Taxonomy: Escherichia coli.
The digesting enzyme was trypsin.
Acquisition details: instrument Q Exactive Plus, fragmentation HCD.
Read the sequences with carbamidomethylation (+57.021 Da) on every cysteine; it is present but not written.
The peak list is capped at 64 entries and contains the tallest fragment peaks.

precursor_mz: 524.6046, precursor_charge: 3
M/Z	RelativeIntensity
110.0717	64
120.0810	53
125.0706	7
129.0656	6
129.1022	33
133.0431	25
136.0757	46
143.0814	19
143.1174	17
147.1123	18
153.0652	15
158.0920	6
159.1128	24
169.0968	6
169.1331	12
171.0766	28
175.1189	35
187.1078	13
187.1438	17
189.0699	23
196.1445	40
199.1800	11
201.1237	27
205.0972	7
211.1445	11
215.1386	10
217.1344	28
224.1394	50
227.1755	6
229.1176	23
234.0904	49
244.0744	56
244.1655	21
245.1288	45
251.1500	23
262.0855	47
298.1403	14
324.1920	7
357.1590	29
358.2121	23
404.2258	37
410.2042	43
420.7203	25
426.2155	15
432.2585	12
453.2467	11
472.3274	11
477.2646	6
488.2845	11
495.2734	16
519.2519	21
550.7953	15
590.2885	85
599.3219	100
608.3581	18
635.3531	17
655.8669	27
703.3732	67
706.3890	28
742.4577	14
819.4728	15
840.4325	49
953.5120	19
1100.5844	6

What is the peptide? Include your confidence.
CTLPFLHIADATGR
Probability correct: 99%

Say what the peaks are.
110.0717,imm. H
120.0810,imm. F
133.0431,a1+
158.0920,y1-NH3+
175.1189,y1+
187.1438,internal TL-CO
211.1445,internal LP
215.1386,internal TL
217.1344,internal PF-CO
234.0904,a2+
244.0744,b2-H2O+
245.1288,internal PF
251.1500,internal LH
262.0855,b2+
357.1590,b3-H2O+
358.2121,internal LPF
404.2258,y4+
420.7203,y8++
426.2155,b7-H2O++
477.2646,y9++
495.2734,internal PFLH
519.2519,y5+
550.7953,y10++
590.2885,y6+
599.3219,y11++
608.3581,internal PFLHI
655.8669,y12++
703.3732,y7+
706.3890,y13++
840.4325,y8+
953.5120,y9+
1100.5844,y10+

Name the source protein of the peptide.
L-aspartate/glutamate-specific racemase (ygeA, A0A0H3JGH6), residues 97 to 110.

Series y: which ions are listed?
y1, y4, y5, y6, y7, y8, y9, y10, y11, y12 and y13.